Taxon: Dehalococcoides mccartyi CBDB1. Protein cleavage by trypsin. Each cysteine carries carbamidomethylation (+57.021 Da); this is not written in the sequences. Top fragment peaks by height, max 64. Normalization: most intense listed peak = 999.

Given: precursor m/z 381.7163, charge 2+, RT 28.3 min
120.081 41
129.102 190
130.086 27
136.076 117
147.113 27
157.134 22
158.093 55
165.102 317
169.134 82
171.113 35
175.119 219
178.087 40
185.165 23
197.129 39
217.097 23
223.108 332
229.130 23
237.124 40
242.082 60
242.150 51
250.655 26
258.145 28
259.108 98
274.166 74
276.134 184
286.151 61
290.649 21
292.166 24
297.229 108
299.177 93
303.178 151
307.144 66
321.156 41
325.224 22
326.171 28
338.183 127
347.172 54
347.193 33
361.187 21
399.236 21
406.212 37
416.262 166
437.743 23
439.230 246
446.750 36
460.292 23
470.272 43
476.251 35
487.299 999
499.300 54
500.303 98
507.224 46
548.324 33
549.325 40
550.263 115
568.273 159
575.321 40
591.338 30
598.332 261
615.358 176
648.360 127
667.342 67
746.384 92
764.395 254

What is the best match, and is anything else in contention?
FQALGAR
Match confidence: firm, 99%
Other contenders: none close

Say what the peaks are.
487.299 = y5 | 598.332 = y6-NH3 | 175.119 = y1 | 276.134 = b2 | 615.358 = y6 | 416.262 = y4 | 303.178 = y3 | 259.108 = b2-NH3 | 286.151 = y3-NH3 | 158.093 = y1-NH3 | 347.172 = b3 | 242.150 = int ALG | 470.272 = y5-NH3 | 120.081 = immonium F | 171.113 = int LG | 229.130 = y2-NH3 | 399.236 = y4-NH3
Probable co-eluting peptide: SYKPVETYR, charge 3, m/z 381.53; its peaks: 338.183 = y2 | 439.230 = y3 | 476.251 = b4 | 568.273 = y4 | 575.321 = b5 | 667.342 = y5 | 764.395 = y6